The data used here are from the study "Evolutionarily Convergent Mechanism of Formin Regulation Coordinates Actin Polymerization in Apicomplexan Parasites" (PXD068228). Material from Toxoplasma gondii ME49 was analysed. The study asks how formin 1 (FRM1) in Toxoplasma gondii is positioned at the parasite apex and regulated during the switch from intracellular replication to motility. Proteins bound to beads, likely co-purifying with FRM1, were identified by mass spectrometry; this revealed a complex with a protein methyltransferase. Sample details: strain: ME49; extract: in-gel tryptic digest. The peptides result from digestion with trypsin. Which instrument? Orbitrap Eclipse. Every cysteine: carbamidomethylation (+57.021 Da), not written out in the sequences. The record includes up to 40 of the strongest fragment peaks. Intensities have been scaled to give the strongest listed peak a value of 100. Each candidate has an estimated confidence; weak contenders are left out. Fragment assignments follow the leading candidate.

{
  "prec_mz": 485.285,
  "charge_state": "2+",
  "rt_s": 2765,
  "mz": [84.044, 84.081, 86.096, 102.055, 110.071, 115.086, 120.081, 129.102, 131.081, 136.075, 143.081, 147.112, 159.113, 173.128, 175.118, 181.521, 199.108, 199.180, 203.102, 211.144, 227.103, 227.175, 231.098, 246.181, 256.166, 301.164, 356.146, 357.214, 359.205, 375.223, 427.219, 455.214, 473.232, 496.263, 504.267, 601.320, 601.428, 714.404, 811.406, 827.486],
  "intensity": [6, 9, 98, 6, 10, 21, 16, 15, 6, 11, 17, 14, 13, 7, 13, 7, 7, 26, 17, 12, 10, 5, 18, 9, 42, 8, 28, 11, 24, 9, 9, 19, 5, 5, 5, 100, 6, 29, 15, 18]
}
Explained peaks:
- 84.044: imm(E-H2O)
- 84.081: imm(K-NH3)
- 86.096: imm(L/I)
- 102.055: imm(E)
- 115.086: a2
- 129.102: y1-H2O
- 143.081: b2
- 147.112: y1
- 199.108: internal PE-CO
- 199.180: internal LL-CO
- 211.144: internal LP
- 227.103: internal PE
- 227.175: internal LL
- 246.181: y2
- 256.166: b3
- 301.164: y5++
- 356.146: internal PEE
- 357.214: y3-H2O
- 375.223: y3
- 455.214: internal PEEV
- 504.267: y4
- 601.320: y5
- 714.404: y6
- 827.486: y7
Leading candidate: AALLPEEVK (0.99)
Modified residues: none | Calculated mass: 968.5542 Da | Matched intensity: 74% | Backbone bonds with an ion: 7 of 8 | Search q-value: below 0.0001 | Measured neutral mass: 968.555 Da